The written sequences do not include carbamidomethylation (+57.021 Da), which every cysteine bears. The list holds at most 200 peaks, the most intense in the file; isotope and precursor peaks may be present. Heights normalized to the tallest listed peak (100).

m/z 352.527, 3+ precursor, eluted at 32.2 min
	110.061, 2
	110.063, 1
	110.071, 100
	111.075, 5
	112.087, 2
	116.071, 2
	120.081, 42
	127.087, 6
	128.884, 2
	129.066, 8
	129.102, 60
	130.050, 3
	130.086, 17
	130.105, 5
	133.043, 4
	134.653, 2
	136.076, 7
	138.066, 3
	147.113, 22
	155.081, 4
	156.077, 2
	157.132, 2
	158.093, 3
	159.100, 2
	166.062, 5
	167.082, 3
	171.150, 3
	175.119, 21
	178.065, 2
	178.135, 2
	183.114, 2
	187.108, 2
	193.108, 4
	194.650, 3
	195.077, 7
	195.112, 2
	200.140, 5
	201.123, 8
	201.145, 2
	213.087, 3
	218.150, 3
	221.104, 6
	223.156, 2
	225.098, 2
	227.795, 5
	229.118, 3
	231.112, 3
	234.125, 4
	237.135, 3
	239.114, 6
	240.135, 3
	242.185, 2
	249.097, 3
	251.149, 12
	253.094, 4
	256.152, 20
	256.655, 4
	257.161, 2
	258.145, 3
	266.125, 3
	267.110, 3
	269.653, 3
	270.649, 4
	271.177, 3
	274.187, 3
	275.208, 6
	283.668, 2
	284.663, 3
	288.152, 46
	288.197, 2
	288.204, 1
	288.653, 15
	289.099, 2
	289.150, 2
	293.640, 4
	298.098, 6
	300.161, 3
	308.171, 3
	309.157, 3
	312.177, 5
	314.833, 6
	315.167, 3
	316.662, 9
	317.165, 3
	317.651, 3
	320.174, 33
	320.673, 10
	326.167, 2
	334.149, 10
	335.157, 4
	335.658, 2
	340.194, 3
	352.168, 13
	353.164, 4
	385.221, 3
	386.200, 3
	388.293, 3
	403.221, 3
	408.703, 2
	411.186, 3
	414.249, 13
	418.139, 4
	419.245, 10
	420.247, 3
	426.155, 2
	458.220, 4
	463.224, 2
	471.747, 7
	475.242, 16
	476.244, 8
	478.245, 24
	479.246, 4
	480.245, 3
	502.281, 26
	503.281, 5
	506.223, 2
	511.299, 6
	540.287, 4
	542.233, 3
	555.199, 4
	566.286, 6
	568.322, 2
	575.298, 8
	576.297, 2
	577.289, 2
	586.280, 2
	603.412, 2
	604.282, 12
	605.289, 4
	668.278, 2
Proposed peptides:
  LHCQELKK (prob. 98%)
Elemental formula: C45H78N14O13S
Calculated monoisotopic mass: 1054.5593 Da
Cleavages seen: 6 of 7
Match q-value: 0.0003
From protein: Guanine nucleotide-binding protein-like 3 (Gnl3, Q8CI11)
Organism: Mus musculus
Precursor neutral mass: 1054.559 Da
Stretches of unproven order: Q4-E5
Marked peaks:
ion	m/z
y1	147.113
y2	275.208
y3	388.293
y3++	194.650
y6++	403.221
y7++	471.747
y7+++	314.833
b2	251.149
b3	411.186
b5	668.278
y1-H2O	129.102
y1-NH3	130.086
y7-NH3++	463.224
a2	223.156
CQE internal	418.139
HCQ internal	426.155
HCQE internal	555.199
imm. H	110.071
imm. C(cam)	133.043
imm. H M+1	111.075
y1-H2O M+1	130.105
y7+++ M+1	315.167

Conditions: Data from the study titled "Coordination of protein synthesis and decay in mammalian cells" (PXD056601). The sample comes from Mus musculus. Peptides were produced with trypsin as the protease. The instrument in this experiment was Orbitrap Exploris 480; ions were fragmented by HCD.